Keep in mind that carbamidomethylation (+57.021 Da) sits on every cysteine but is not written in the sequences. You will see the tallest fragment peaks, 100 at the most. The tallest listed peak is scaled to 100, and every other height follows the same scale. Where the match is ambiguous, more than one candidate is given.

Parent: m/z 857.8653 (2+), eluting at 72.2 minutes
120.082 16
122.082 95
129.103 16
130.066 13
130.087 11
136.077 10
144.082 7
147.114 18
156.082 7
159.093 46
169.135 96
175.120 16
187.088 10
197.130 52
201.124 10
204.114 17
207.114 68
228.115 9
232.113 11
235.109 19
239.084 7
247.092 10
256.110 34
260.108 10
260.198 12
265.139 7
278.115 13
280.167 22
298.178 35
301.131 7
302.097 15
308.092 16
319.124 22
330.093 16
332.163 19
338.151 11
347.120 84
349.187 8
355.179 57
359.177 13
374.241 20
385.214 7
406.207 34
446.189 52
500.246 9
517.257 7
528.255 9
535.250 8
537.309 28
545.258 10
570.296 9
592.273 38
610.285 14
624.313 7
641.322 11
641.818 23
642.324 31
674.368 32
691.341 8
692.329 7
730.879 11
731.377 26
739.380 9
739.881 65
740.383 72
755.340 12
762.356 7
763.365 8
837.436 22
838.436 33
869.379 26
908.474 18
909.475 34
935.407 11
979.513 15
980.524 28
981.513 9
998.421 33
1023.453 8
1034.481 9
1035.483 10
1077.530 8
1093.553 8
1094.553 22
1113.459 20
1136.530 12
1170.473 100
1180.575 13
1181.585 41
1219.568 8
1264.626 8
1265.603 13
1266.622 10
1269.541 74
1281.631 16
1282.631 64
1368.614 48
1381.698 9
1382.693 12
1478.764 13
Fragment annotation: {"136.08": "immonium Y", "159.09": "immonium W", "175.12": "y1", "319.12": "a2", "332.16": "y3-NH3", "347.12": "b2", "349.19": "y3", "359.18": "internal CVV", "406.21": "y4", "446.19": "b3", "535.25": "y5", "545.26": "b4", "592.27": "y6", "755.34": "y7", "869.38": "y8", "998.42": "y9", "1113.46": "y10", "1170.47": "y11", "1269.54": "y12", "1368.61": "y13"}
Best hit: WCVVGDENYGEGSSR (prob. 0.99)
Elemental formula: C71H103N21O27S; Calculated mass: 1713.7053 Da; Source protein: Aconitate hydratase, mitochondrial (A0A4D5S0Q1); Location: 661-675; Species: Ixodes scapularis; Neutral mass: 1713.716 Da
Likely also present: SFPVTSNAAYHYNIK (2+), giving y1 147.11, b2 235.11, y2 260.20, y3 374.24, y4 537.31, y5 674.37, y6 837.44, y7 908.47, y8 979.51, y9 1093.55, y10 1180.58, y11 1281.63

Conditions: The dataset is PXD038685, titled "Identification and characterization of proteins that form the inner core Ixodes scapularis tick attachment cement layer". Species listed for the study: Ixodes scapularis and Oryctolagus cuniculus. Sample conditions: extract: urea protein extract, trypsin digest. The protease used was trypsin. Measured on Q Exactive HF.